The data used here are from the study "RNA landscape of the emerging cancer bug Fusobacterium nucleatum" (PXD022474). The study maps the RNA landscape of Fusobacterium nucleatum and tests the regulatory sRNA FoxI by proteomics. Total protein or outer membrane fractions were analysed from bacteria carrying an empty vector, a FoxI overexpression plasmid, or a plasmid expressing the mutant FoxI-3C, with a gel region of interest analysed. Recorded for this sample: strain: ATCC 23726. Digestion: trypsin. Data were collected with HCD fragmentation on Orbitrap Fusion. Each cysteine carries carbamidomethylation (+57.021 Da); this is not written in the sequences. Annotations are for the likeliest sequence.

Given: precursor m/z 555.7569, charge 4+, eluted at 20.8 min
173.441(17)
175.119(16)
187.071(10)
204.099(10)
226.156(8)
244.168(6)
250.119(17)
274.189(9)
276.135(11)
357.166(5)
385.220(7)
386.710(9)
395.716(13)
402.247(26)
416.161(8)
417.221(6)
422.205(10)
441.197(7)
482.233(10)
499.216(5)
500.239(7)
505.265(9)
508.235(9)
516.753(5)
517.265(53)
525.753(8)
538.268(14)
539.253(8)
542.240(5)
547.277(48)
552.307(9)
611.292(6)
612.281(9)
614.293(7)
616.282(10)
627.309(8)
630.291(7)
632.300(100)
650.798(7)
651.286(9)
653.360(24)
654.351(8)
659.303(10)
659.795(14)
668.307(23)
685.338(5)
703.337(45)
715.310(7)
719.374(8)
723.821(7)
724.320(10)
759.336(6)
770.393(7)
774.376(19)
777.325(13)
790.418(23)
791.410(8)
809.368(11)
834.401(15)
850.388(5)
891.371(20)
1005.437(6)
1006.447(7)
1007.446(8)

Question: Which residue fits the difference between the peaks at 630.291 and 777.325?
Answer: The step is 147.034; methionine (M) with oxidation has residue mass 147.035 and matches it.

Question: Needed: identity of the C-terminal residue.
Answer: It is arginine (R).

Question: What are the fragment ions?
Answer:
175.119 y1
187.071 internal AD
226.156 internal PK
274.189 y2
385.220 y3-17
402.247 y3
416.161 b3
612.281 b5-18
614.293 y5-18
616.282 b10(2+)
627.309 internal PKDSQA
630.291 b5
632.300 y5
651.286 b11-17(2+)
659.795 b11(2+)
685.338 y6-18
703.337 y6
715.310 b12-17(2+)
723.821 b12(2+)
724.320 b12(2+) 13C
759.336 b13(2+)
774.376 y7
777.325 b6
891.371 b7

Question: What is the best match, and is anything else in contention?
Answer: N[Deamidated]YHTLM[Oxidation]NPKDSQAADDQVR
Certainty: 98%

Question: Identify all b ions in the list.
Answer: b3, b5, b6, b7, b10, b11, b12 and b13.

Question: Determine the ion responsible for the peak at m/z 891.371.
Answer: The ion observed at m/z 891.371 is b7. It represents the first 7 residues (NYHTLMN), charge 1+.